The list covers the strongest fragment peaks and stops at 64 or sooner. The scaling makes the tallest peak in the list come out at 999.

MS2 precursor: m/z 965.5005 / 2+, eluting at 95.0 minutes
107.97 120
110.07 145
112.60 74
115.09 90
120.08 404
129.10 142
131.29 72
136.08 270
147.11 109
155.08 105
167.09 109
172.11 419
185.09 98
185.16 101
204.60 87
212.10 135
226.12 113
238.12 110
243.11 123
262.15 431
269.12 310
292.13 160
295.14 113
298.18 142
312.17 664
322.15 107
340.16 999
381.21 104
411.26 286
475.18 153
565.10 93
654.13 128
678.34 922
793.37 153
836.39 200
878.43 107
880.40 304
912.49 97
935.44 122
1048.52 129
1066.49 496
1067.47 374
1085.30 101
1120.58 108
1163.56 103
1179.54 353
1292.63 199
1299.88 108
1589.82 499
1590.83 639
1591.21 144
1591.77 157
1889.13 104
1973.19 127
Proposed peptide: GGPGAPSLLIWSDPEASFK picked at isotope +1
Conf.: 0.99
Modifications: none
Elemental formula: C89H133N21O27
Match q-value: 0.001
From protein: Leucine-rich repeat-containing N-terminal plant-type domain-containing protein (LOC112273894, A0A7I4CB87)
Protein positions: 115-133
Peak labels: [(120.08, "imm(F)"), (129.10, "y1-H2O"), (147.11, "y1"), (212.10, "b3"), (226.12, "internal PGA"), (269.12, "b4"), (298.18, "internal PSL"), (312.17, "a5"), (322.15, "b5-H2O"), (340.16, "b5"), (381.21, "y3"), (411.26, "internal PSLL"), (678.34, "y6"), (793.37, "y7"), (880.40, "y8"), (1066.49, "y9"), (1589.82, "y14"), (1590.83, "y14 13C")]

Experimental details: Species listed for the study: Physcomitrium patens and Arabidopsis thaliana. The enzyme used for digestion was trypsin. Data were collected on Q Exactive.